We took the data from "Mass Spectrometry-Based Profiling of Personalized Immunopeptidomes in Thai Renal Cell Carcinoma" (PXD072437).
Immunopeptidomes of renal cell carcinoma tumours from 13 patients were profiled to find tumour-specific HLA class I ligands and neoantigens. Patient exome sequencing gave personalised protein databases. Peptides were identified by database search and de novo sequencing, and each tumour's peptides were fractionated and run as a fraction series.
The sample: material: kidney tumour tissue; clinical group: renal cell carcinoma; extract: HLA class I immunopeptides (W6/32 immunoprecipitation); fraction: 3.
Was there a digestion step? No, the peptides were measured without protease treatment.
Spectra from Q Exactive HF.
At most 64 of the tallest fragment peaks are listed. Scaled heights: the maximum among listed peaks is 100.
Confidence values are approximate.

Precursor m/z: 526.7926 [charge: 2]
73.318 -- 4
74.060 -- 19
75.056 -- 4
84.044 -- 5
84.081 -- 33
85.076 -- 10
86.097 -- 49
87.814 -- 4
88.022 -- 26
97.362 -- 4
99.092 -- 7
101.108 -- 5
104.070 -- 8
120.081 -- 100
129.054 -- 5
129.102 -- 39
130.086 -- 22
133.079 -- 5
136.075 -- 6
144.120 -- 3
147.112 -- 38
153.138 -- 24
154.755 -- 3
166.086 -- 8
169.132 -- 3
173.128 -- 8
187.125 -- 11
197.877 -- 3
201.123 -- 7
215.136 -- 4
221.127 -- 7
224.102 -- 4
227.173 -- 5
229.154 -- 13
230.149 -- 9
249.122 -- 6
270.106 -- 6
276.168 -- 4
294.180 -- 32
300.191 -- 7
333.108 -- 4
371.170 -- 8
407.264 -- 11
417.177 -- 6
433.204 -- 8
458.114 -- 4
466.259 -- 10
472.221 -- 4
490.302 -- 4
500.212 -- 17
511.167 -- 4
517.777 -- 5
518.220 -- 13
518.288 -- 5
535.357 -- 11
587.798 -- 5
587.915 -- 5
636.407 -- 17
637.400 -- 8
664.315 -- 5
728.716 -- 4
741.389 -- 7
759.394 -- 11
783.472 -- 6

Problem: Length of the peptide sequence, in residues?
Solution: Residue count: 9.

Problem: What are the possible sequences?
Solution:
#1 (pyro)-QGTFTKIFK, confident

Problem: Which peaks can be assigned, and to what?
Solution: 120.081 imm. F, 86.097 imm. L/I, 129.102 y1-H2O, 147.112 y1, 84.081 imm. K-NH3, 294.180 y2, 130.086 y1-NH3, 74.060 imm. T, 636.407 y5, 500.212 b5-H2O, 518.220 b5, 759.394 b7, 407.264 y3, 535.357 y4, 230.149 internal TK, 221.127 internal TF-CO, 741.389 b7-H2O, 249.122 internal TF, 270.106 b3, 417.177 b4, 783.472 y6, 101.108 imm. K, 517.777 prec-H2O 2+, 84.044 a1, 276.168 y2-H2O, 490.302 internal FTKI